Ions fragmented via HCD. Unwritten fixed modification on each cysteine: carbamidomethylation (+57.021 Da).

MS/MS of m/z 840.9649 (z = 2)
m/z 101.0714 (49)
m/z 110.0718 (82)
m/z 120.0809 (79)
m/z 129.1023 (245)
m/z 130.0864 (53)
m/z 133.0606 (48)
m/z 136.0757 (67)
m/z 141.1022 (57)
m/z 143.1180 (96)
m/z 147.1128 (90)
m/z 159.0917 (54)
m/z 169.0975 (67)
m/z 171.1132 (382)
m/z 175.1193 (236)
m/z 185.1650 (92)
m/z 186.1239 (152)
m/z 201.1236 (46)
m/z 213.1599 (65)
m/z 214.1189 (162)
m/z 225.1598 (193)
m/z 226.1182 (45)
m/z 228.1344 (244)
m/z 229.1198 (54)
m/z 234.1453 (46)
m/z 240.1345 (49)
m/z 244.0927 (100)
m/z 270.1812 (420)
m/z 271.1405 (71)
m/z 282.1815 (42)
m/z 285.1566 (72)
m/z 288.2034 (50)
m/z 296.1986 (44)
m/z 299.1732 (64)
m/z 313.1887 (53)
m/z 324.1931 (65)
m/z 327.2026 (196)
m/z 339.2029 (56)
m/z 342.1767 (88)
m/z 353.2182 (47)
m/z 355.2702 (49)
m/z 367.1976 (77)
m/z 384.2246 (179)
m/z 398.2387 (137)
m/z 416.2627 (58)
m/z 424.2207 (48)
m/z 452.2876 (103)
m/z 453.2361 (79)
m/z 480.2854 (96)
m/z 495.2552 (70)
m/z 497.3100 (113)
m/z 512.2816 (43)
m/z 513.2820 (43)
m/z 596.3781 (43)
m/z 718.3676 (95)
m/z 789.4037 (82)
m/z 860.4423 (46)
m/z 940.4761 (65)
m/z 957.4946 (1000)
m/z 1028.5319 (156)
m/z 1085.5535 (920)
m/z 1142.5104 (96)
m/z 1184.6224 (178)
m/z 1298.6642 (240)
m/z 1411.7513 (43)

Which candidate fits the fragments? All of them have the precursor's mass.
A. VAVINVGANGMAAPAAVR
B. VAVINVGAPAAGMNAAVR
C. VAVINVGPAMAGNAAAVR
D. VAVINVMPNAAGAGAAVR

B (VAVINVGAPAAGMNAAVR). The number of matched b and y ions is 12 for A, 15 for B, 12 for C and 10 for D.

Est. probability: 99%
Explained peaks: 141.1022: AP-CO internal, 143.1180: a2+, 169.0975: AP internal, 171.1132: b2+, 175.1193: y1+, 185.1650: VI-CO internal, 186.1239: NV-CO internal, 213.1599: VI internal, 214.1189: NV internal, 226.1182: GAP internal, 228.1344: IN internal, 240.1345: APA internal, 270.1812: b3+, 271.1405: NVG internal, 327.2026: VIN internal, 342.1767: NVGA internal, 384.2246: INVG internal, 398.2387: AVIN internal, 416.2627: y4+, 480.2854: b5-NH3+, 497.3100: b5+, 513.2820: y5-NH3+, 596.3781: b6+, 718.3676: y7+, 789.4037: y8+, 860.4423: y9+, 940.4761: y10-NH3+, 957.4946: y10+, 1028.5319: y11+, 1085.5535: y12+, 1184.6224: y13+, 1298.6642: y14+, 1411.7513: y15+